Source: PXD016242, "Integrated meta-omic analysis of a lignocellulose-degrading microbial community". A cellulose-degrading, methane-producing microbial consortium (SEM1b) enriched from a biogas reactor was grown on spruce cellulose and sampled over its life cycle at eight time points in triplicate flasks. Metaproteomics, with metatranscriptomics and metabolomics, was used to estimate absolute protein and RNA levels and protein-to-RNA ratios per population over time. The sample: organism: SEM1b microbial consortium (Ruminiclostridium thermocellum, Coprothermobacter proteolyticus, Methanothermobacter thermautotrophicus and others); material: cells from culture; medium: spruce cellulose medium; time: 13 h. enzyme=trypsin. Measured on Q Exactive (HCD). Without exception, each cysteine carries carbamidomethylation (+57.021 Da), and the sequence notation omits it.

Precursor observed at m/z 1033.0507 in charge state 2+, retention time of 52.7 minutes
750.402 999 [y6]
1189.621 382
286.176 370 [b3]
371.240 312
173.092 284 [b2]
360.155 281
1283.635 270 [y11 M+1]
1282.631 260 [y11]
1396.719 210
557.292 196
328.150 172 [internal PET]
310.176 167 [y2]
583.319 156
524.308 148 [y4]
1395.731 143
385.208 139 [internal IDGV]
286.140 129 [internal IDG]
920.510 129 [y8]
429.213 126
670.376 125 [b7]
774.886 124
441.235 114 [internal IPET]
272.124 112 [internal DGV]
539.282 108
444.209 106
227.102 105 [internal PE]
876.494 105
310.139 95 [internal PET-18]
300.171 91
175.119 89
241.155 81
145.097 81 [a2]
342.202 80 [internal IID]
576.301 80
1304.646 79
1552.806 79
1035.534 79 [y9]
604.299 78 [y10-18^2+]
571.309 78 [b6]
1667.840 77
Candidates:
1. TAIIDGVIGW(kyn)DGIPETLYK (0.90)
Molecular formula: C95H149N21O30; Monoisotopic mass: 2064.0779 Da; Precursor mass error: +4.3 ppm; Bonds covered: 10 of 18; Source protein: Beta-lactamase domain protein (Cthe_1485, A3DFI5); Order taken from the database: T1-A2, I4-G6, G9-W10, G12-I13, P14-E15, T16-L17, Y18-K19